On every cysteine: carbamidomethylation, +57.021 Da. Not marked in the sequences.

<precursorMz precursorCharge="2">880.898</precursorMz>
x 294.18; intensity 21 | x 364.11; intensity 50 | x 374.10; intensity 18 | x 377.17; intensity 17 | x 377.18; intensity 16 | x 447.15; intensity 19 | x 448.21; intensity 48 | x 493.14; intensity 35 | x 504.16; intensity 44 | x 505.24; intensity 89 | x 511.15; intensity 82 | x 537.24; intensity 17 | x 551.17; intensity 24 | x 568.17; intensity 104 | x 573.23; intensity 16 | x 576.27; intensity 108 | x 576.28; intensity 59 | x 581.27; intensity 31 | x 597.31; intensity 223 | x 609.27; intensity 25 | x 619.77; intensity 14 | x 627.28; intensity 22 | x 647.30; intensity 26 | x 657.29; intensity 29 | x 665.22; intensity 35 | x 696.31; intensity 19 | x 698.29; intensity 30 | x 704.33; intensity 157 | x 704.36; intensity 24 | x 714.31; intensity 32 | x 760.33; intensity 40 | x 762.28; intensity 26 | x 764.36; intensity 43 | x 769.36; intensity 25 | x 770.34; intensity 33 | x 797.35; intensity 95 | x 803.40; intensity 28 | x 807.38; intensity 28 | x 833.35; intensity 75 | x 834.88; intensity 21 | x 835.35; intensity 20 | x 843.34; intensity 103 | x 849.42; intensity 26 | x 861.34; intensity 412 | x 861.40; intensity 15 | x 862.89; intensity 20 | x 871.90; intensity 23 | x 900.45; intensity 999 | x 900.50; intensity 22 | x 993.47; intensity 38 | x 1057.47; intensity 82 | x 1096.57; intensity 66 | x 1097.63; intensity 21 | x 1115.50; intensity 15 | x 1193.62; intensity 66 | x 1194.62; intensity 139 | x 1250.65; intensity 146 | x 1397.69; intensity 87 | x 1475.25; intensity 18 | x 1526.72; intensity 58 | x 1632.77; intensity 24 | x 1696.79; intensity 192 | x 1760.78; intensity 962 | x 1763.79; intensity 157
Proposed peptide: M[+15.9949]SEM[+15.9949]GPPVPVGAAGASDR
P(correct): 0.99
Not ruled out: -
Molecular formula: C71H117N21O27S2
Calculated mass: 1759.7869 Da
Order not shown by the fragments: S16-R18
Labelled peaks: {"377.18": "y3", "448.21": "y4", "505.24": "y5", "576.27": "y6", "647.30": "y7", "704.33": "y8", "803.40": "y9", "900.45": "y10", "1096.57": "y12", "1193.62": "y13", "597.31": "y13(2+)", "1250.65": "y14", "1397.69": "y15", "1526.72": "y16", "807.38": "y17(2+)", "364.11": "b3", "511.15": "b4", "568.17": "b5", "665.22": "b6", "762.28": "b7", "861.34": "b8", "1057.47": "b10", "447.15": "b4-64", "493.14": "b4-18", "797.35": "b8-64", "843.34": "b8-18", "993.47": "b10-64", "833.35": "a8", "871.90": "precursor-18(2+)", "1760.78": "precursor", "294.18": "int. PPV"}

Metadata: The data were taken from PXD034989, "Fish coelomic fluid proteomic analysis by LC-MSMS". The protein sample was treated with trypsin for digestion. Instrument for these spectra: timsTOF Pro.